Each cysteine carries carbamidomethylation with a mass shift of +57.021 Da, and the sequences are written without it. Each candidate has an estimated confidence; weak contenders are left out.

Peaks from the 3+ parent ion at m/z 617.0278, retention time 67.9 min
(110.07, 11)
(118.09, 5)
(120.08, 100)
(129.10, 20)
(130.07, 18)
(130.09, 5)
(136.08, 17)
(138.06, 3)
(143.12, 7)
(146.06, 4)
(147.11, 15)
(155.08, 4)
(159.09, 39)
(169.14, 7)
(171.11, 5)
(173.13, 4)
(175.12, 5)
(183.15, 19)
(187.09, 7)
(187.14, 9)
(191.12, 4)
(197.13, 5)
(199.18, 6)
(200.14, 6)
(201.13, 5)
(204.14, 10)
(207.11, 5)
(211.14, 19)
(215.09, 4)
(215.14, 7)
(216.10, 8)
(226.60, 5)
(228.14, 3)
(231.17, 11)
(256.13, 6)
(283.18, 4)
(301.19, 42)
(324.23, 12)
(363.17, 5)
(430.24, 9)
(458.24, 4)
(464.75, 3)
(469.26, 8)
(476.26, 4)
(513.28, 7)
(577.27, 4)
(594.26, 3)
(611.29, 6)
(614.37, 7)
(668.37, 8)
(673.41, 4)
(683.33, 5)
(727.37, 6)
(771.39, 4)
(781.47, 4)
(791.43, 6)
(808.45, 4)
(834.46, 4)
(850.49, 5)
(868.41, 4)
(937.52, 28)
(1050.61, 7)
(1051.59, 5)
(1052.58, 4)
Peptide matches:
1. QSFLPLILPINHDTLK (90%)
Calculated monoisotopic mass: 1848.0509 Da
Precursor mass error: +5.8 ppm
Matched intensity: 39%
Backbone bonds with an ion: 7 of 15
Order not shown by the fragments: Q1-S2, P5-I7, P9-I10, N11-L15
Annotation: 110.07 imm(H) | 120.08 imm(F) | 129.10 y1-H2O | 130.09 y1-NH3 | 147.11 y1 | 216.10 b2 | 324.23 internal-LPL | 363.17 b3 | 458.24 b4-H2O | 469.26 y8++ | 476.26 b4 | 668.37 b6-H2O | 727.37 y6 | 781.47 b7-H2O | 937.52 y8 | 1050.61 y9

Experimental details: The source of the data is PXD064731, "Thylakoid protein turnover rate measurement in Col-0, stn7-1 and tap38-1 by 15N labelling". Sample source (organism): Arabidopsis thaliana. The sample: strain: Col-0; genotype: wild type; treatment: 15N metabolic labelling. Proteins were cut into peptides with trypsin. MS instrument: Orbitrap Exploris 240 | fragmentation: HCD.